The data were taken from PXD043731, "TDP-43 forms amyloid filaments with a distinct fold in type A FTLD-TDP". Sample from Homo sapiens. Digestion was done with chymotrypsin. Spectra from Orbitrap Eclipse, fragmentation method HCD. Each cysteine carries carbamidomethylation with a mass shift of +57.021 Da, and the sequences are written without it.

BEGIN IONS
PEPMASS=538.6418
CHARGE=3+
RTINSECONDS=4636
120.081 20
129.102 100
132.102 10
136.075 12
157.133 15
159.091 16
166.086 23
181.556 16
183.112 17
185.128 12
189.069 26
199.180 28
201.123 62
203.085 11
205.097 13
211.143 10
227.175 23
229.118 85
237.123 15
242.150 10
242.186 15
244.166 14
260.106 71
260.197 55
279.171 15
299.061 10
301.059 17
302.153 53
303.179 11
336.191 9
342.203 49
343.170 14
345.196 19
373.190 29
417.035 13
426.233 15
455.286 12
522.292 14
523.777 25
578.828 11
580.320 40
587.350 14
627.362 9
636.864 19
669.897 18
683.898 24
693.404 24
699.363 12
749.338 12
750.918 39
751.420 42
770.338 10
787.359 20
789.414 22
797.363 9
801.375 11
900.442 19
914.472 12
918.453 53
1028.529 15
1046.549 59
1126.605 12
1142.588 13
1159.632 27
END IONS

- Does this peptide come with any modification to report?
  No modification to report.

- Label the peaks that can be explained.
  132.102 = y1 +L | 260.197 = y2 +K | 587.350 = y5 +NNV | 789.414 = y7 +SD | 918.453 = y8 +E | 1046.549 = y9 +K | 523.777 = y9²⁺ | 1159.632 = y10 +I | 580.320 = y10²⁺ | 636.864 = y11²⁺ +I | 693.404 = y12²⁺ +L | 750.918 = y13²⁺ +D | 229.118 = b2 +ID | 342.203 = b3 +L | 455.286 = b4 +I | 242.186 = y2-H2O | 900.442 = y8-H2O | 1028.529 = y9-H2O | 201.123 = a2 | 199.180 = int(LI-CO) | 227.175 = int(LI) | 751.420 = y13²⁺ isotope

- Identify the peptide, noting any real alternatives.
  IDLIIKESDNNVKL
Certainty: 0.99

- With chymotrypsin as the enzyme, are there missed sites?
  1 altogether: after L3.

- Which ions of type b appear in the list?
  b2, b3 and b4.

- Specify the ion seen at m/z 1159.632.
  Ion y10 is the peak at m/z 1159.632: the last 10 residues (IKESDNNVKL), charge 1+.

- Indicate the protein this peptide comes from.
  Coatomer subunit beta (COPB1, P53618), residues 286 to 299.